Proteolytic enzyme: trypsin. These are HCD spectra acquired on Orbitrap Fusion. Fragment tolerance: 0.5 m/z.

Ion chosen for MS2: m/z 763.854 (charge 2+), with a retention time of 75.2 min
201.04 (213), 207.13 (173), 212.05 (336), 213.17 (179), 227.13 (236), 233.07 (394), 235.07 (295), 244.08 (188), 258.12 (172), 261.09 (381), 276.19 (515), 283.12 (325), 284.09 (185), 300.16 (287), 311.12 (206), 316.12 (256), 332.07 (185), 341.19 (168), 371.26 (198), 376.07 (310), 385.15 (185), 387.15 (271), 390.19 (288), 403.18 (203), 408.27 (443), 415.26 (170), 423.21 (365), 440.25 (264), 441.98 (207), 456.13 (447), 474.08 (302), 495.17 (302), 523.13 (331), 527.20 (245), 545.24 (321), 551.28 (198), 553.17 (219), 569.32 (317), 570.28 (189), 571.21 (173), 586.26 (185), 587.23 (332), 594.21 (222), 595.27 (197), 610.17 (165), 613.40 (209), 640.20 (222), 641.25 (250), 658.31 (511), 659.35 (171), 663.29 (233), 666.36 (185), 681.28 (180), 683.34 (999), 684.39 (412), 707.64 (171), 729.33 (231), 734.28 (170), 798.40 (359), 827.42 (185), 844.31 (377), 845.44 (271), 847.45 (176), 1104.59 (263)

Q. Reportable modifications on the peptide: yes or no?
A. No, there is none to report.

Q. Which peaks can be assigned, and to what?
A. 276.19 (y(3)), 423.21 (y(4)), 586.26 (y(5)), 683.34 (y(6)), 798.40 (y(7)), 474.08 (b(5)), 545.24 (b(6)), 658.31 (b(7)), 729.33 (b(8)), 844.31 (b(9)), 1104.59 (b(11)), 258.12 (y(3)-H2O), 212.05 (b(3)-H2O), 341.19 (b(4)-H2O), 456.13 (b(5)-H2O), 527.20 (b(6)-H2O), 640.20 (b(7)-H2O), 659.35 (b(7) M+1), 684.39 (y(6) M+1)

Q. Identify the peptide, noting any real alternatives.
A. {"ASAEDALADPYFSGL": 0.99}

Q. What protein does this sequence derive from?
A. Mitogen-activated protein kinase 8 (MPK8, Q9LM33), residues 384 to 398; number of other genes with the same peptide: 3.

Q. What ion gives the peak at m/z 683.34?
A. Ion y(6) is the peak at m/z 683.34: the last 6 residues (PYFSGL), charge 1+.